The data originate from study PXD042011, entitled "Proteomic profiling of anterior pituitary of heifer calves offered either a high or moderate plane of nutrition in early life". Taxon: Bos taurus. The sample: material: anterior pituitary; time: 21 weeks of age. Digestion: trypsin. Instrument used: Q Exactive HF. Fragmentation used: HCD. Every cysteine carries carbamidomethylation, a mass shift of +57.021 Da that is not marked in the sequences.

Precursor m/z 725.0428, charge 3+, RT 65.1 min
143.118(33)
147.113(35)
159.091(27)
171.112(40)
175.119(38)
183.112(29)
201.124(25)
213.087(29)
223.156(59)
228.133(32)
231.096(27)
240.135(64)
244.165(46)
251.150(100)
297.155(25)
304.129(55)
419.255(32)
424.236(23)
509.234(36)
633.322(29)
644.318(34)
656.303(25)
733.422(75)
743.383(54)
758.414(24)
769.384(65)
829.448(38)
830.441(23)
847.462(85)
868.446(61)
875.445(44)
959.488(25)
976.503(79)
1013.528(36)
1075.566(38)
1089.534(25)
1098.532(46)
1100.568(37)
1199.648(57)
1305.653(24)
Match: [Gln->pyro-Glu]-QKGPDFLVTEVENGGSLGSKK
Assignment confidence: 0.99
Modifications: cyclisation to pyroglutamate on the N-terminus
Formula: C95H153N25O33
Calculated mass: 2172.1063 Da
Precursor error: +0.1 ppm
Cleavages seen: 12 of 20
Measured neutral mass: 2172.107 Da
Residues whose order the peaks leave open: Q1-K2, P4-D5, T9-E10, G14-L17, G18-K20
Explained peaks: int(LG-CO) = 143.118 | y(1) = 147.113 | int(LG) = 171.112 | int(VT-H2O) = 183.112 | int(VT) = 201.124 | int(PD) = 213.087 | int(TE) = 231.096 | b(2) = 240.135 | b(3) = 297.155 | y(4) = 419.255 | y(9)^2 = 424.236 | b(5) = 509.234 | y(13)-H2O^2 = 644.318 | b(6) = 656.303 | y(8) = 733.422 | b(7) = 769.384 | y(9)-H2O = 829.448 | y(9)-NH3 = 830.441 | y(9) = 847.462 | b(8) = 868.446 | y(10)-NH3 = 959.488 | y(10) = 976.503 | y(11) = 1075.566 | b(10) = 1098.532 | y(13) = 1305.653